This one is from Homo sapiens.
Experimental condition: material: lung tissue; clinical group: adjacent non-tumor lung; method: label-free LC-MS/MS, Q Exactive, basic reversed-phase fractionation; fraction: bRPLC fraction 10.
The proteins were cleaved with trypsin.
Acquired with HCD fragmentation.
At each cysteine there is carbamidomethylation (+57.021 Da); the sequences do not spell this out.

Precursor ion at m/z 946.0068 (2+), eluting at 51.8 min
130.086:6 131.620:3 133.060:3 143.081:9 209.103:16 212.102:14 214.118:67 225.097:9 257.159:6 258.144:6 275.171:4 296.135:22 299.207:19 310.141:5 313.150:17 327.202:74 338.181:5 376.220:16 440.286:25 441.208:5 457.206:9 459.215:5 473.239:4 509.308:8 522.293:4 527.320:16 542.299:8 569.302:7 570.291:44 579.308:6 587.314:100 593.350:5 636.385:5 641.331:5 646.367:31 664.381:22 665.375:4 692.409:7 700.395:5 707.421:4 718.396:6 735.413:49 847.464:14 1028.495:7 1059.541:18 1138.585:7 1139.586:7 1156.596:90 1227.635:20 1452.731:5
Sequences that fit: {"(+43.01)-VALLSHAPPDFLPNTQK": 0.99}
Formula: C86H135N23O25; Monoisotopic mass: 1889.9999 Da; Precursor mass error: -0.5 ppm; Matched intensity: 92%; Protein match: Collagen alpha-6(VI) chain (COL6A6, A6NMZ7); Position in protein: 2010-2026; Protein's organism: Homo sapiens; Neutral mass: 1889.999 Da
Peaks accounted for: 130.086 y1-NH3, 143.081 b1, 209.103 int HA, 212.102 int PN, 214.118 b2, 225.097 int SH, 257.159 y2-H2O, 258.144 y2-NH3, 275.171 y2, 296.135 int SHA, 299.207 a3, 310.141 int PPD, 313.150 int PNT, 327.202 b3, 338.181 int LSH, 376.220 y3, 440.286 b4, 441.208 int PNTQ, 457.206 int PPDF, 473.239 y4-NH3, 509.308 b5-H2O, 527.320 b5, 569.302 y5-H2O, 570.291 y5-NH3, 587.314 y5, 636.385 a6, 646.367 b6-H2O, 664.381 b6, 700.395 y6, 707.421 a7, 735.413 b7, 847.464 y7, 1059.541 y9, 1138.585 y10-H2O, 1139.586 y10-H2O iso1, 1156.596 y10, 1227.635 y11